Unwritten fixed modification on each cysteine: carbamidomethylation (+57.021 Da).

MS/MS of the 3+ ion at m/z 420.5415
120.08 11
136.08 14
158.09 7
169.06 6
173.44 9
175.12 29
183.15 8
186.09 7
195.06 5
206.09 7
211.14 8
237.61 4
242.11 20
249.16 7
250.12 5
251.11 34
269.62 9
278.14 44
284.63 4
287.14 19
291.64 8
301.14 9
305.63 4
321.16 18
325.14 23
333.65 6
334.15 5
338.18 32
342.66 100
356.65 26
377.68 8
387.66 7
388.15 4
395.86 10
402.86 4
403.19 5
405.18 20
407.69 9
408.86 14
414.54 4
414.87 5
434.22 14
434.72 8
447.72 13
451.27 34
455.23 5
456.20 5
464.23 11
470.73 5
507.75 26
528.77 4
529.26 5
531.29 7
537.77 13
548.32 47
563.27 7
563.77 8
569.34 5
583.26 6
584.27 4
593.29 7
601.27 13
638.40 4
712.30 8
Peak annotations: y1 (175.12) | y2 (338.18) | y3 (451.27) | y4 (548.32) | y6^2+ (407.69) | y7^2+ (464.23) | y8^2+ (537.77) | b2 (186.09) | b6 (712.30) | y2-NH3 (321.16) | y4-NH3 (531.29) | y7-H2O^2+ (455.23) | y8-H2O^2+ (528.77) | y8-NH3^2+ (529.26) | y9-NH3^2+ (593.29) | b2-NH3 (169.06) | a2 (158.09) | prec-H2O^3+ (414.54) | prec-NH3^3+ (414.87) | Imm-F (120.08) | Imm-Y (136.08)
Putative IDs:
- GQFIVEPLYR with a calcium ion in place of two protons (+37.947 Da) (unlocalised) (90%)
Protein's organism: Fusobacterium nucleatum | Measured neutral mass: 1258.603 Da

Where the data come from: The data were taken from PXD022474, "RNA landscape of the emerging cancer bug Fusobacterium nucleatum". Sample: Fusobacterium nucleatum subsp. nucleatum ATCC 23726. Peptides were produced with trypsin as the protease. Acquired on Orbitrap Fusion with HCD.